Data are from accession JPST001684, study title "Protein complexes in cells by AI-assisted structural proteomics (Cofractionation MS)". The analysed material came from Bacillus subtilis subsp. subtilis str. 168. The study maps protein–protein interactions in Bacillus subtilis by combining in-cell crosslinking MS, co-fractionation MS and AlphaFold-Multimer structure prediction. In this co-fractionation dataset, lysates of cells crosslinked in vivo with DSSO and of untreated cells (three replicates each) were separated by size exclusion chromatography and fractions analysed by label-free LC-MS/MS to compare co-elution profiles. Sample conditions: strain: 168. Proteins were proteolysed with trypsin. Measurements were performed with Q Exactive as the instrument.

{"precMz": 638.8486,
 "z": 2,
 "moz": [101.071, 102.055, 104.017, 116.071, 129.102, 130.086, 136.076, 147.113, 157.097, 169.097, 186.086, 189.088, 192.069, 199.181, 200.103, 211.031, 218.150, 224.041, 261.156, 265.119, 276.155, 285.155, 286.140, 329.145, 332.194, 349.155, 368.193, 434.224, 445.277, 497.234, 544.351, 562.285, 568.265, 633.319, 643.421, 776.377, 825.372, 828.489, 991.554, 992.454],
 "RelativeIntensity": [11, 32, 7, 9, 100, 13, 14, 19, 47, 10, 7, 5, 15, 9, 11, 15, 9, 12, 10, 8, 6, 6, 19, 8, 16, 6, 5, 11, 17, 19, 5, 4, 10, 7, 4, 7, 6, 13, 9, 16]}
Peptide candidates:
  GVEYGQVVIANK, secure, 99%
Modifications: none | Molecular formula: C57H93N15O18 | Calculated mass: 1275.6823 Da | Error: +0.3 ppm | Explained intensity: 60% | Cleavages seen: 8 of 11 | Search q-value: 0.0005 | Protein: Stage 0 sporulation protein YaaT (yaaT, P37541) | Position in protein: 38-49 | Organism: Bacillus subtilis
Ions assigned:
101.071,immonium Q
102.055,immonium E
129.102,a2
130.086,y1-NH3
136.076,immonium Y
147.113,y1
157.097,b2
186.086,internal GQ
261.156,y2
285.155,internal GQV
286.140,b3
332.194,y3
445.277,y4
544.351,y5
828.489,y8
991.554,y9